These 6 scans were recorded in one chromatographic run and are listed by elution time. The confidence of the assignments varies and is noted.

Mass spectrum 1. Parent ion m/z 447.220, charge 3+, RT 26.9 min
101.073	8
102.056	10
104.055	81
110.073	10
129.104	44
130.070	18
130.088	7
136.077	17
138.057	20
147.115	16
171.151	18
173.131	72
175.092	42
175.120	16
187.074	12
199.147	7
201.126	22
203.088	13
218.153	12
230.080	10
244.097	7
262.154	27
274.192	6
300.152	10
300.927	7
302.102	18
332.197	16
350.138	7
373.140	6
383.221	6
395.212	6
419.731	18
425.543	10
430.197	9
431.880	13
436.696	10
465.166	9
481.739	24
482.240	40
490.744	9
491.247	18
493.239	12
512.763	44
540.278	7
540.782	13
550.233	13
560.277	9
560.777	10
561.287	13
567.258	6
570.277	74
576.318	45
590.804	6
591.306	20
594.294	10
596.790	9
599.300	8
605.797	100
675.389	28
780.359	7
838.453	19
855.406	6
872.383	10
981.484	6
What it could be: unassigned

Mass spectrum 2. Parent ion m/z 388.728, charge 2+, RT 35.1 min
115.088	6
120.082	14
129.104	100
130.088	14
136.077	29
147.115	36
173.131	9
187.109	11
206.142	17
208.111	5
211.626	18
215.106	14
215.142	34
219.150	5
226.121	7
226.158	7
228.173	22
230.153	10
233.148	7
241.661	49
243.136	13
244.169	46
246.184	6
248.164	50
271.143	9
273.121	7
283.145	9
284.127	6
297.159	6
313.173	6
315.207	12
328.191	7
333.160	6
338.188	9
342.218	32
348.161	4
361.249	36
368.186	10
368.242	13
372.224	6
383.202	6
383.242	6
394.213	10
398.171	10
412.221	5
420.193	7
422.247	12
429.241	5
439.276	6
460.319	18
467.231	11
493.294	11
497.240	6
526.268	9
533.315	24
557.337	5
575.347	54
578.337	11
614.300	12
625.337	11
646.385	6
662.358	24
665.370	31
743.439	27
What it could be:
  IEAFAPK selected as M+1 | 0.98
Calculated mass: 774.4276 Da
Marked peaks:
F immonium 120.08
y1-H2O 129.10
y1-NH3 130.09
y1 147.12
a2 215.14
y2-H2O 226.16
b2 243.14
y2 244.17
y3 315.21
int EAF 348.16
y5 533.32
y6 662.36

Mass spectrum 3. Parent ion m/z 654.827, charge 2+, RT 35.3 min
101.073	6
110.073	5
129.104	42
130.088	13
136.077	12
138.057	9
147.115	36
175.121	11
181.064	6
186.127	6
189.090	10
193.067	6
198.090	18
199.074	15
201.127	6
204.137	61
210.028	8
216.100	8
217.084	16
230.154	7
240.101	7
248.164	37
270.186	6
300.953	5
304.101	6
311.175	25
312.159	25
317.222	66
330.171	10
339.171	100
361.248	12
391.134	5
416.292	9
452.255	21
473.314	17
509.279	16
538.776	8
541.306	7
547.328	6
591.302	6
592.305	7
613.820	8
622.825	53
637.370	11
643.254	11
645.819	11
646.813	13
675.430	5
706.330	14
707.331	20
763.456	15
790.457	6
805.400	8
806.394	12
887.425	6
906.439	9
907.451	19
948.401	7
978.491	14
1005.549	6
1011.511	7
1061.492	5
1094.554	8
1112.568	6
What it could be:
  (+27.99)-M(+15.99)QSQDKWITK | 0.85
Calculated mass: 1307.6180 Da
Marked peaks:
Q immonium 101.07
y1-H2O 129.10
y1-NH3 130.09
y1 147.12
y2-H2O 230.15
b2-CH4SO 240.10
y2 248.16
b2 304.10
y3 361.25
b3 391.13
y4 547.33
p-CH4SO^2 622.83
p-H2O^2 645.82
y5 675.43
y6 790.46
b7 948.40
y8 1005.55
b8 1061.49

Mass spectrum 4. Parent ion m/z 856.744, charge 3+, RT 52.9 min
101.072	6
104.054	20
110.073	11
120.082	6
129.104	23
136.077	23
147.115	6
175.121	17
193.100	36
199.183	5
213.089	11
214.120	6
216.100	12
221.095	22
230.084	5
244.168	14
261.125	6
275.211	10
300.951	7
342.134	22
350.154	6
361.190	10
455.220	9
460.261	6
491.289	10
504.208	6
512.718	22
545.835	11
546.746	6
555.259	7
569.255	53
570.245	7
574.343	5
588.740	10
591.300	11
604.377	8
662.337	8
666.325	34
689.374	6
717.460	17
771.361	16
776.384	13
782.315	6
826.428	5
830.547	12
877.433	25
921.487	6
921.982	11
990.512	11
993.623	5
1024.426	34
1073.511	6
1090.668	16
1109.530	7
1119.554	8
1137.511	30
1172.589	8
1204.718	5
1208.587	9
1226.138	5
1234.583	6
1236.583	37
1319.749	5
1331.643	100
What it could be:
  AREYM(+15.99)DAGNLVPDEITNAMVADR selected as M+1 | 0.99
Calculated mass: 2566.1792 Da
Marked peaks:
M immonium 104.05
Y immonium 136.08
y1 175.12
int PD 213.09
int TN 216.10
int PDE 342.13
y3 361.19
int PDEI 455.22
y4 460.26
b9-NH3^2 504.21
b9^2 512.72
b10^2 569.26
y5 591.30
y6 662.34
y12^2 666.33
y7 776.38
b6 782.32
y8 877.43
y9 990.51
b9 1024.43
b10-CH4SO 1073.51
y10 1119.55
b10 1137.51
b11-CH4SO 1172.59
a11 1208.59
y11 1234.58
b11 1236.58
y12 1331.64

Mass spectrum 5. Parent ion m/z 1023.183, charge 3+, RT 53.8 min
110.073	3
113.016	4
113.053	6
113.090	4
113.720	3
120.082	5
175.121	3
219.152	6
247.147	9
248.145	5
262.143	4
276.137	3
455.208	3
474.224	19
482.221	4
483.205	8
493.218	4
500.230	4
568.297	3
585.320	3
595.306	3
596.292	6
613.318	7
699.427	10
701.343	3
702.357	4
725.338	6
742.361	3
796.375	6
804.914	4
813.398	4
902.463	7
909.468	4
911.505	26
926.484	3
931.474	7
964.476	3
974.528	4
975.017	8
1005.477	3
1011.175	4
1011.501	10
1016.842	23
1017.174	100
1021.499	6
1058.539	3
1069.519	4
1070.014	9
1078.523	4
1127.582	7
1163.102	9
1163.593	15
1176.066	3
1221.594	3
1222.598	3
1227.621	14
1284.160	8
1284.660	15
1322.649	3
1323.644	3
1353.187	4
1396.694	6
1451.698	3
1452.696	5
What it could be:
  QFSHLEAIVNSMTPAEREDPDLINPSR selected as M+1 | 0.90
Calculated mass: 3065.4876 Da
Marked peaks:
H immonium 110.07
F immonium 120.08
y1 175.12
a2 248.15
b2 276.14
b4-H2O 482.22
b4-NH3 483.21
b4 500.23
a5 585.32
b5-H2O 595.31
b5-NH3 596.29
b5 613.32
y6 699.43
b6-NH3 725.34
b6 742.36
b7-NH3 796.38
y14^2 804.91
b7 813.40
b8-NH3 909.47
y8 911.51
b8 926.48
y17^2 964.48
p-H2O^3 1016.84
p-NH3^3 1017.17
y18^2 1021.50
b19-H2O^2 1069.52
b19-NH3^2 1070.01
b19^2 1078.52
y20^2 1127.58
y21^2 1163.10
b21-NH3^2 1176.07
y22^2 1227.62
y23^2 1284.16
y23^2 M+1 1284.66

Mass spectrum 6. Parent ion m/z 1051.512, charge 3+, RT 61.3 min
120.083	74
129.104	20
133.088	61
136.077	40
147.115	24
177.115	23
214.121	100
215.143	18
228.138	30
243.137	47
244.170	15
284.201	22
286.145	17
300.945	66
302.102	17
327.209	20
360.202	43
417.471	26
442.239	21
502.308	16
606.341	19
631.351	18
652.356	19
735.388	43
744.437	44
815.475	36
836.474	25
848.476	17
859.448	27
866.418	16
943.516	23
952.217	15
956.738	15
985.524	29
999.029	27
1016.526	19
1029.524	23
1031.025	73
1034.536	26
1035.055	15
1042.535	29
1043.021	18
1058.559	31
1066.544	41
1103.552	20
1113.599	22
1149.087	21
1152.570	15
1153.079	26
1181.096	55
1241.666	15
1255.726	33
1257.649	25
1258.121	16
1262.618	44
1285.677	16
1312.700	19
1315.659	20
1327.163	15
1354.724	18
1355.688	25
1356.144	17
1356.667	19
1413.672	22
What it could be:
  VNLDGEYGGDAPM(+15.99)VFTDLQQHIEFVANR selected as M+1 | 0.98
Calculated mass: 3150.4717 Da
Marked peaks:
F immonium 120.08
Y immonium 136.08
b2 214.12
int LDG 286.15
int DGE 302.10
b3 327.21
y3 360.20
y4-NH3 442.24
y5 606.34
y6 735.39
y7 848.48
y14^2 859.45
y8 985.52
y17-CH4SO^2 999.03
y17^2 1031.03
y18^2 1066.54
y9 1113.60
y21-CH4SO^2 1149.09
y20^2 1152.57
y20^2 M+1 1153.08
y21^2 1181.10
y10 1241.67
y22^2 1262.62
y11 1354.72

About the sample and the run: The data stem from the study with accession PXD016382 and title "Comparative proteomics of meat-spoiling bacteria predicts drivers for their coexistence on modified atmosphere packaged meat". The sample: material: bacterial cells; medium: meat simulation medium; time: exponential growth phase. Cleavage enzyme: trypsin. Acquisition: HCD on Q Exactive HF-X.